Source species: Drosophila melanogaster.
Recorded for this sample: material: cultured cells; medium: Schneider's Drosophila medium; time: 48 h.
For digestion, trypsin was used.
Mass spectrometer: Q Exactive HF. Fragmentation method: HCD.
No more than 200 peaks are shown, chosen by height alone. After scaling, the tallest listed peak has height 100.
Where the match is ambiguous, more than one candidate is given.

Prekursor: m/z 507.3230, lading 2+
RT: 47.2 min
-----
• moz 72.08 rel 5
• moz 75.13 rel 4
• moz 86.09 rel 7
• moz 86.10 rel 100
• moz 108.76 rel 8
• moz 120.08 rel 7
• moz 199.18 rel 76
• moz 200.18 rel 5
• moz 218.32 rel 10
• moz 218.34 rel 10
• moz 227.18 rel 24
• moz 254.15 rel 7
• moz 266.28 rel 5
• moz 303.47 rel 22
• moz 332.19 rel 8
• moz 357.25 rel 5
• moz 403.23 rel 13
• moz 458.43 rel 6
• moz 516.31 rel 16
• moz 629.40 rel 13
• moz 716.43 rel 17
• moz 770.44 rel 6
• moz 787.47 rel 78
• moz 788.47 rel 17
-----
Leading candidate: LIASLLANAK - 99%
PTMs: none
Chemical formula: C46H84N12O13
Theoretical neutral mass: 1012.6281 Da
Explained intensity: 80%
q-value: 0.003
Protein's organism: Drosophila melanogaster
Peak identities: immonium L/I at 86.10, a2 at 199.18, a2+i at 200.18, b2 at 227.18, y3 at 332.19, y4 at 403.23, y5 at 516.31, y6 at 629.40, y7 at 716.43, y8-NH3 at 770.44, y8 at 787.47, y8+i at 788.47